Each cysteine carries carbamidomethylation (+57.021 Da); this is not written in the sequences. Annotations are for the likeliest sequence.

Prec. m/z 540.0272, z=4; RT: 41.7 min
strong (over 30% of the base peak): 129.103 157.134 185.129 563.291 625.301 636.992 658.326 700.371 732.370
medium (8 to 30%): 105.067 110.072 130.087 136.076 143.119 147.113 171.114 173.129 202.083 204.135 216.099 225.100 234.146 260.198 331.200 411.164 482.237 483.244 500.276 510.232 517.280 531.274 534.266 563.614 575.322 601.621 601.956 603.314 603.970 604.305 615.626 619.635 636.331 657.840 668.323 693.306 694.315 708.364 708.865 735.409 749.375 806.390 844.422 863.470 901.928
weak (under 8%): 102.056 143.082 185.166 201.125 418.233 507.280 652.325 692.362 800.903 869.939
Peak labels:
mz,ion
147.113,y1 +K
234.146,y2 +S
732.370,y12²⁺
800.903,y13²⁺ +H
534.266,y13³⁺
844.422,y14²⁺ +S
901.928,y15²⁺ +D
601.621,y15³⁺
625.301,y16³⁺ +A
658.326,y17³⁺ +V
185.129,b2 +AL
129.103,y1-H2O
130.087,y1-NH3
700.371,y12-CH4SO²⁺
157.134,a2
143.119,int(VA-CO)
171.114,int(VA)
173.129,int(IS-CO)
201.125,int(IS)
216.099,int(QS)
225.100,int(SH)
411.164,int(ADSH)
102.056,immonium E
110.072,immonium H
601.956,y15³⁺+i
ID: ALVADSHPESERISM(+15.99)RQSK
P(correct): 90%
Not ruled out: none
PTMs: oxidation on M15
Share of listed intensity explained: 60%

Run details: The sample was obtained from Homo sapiens. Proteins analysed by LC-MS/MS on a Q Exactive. Sample conditions: method: Q Exactive, LC-MS/MS. The proteins had been digested by trypsin. Peptide fragmentation: HCD.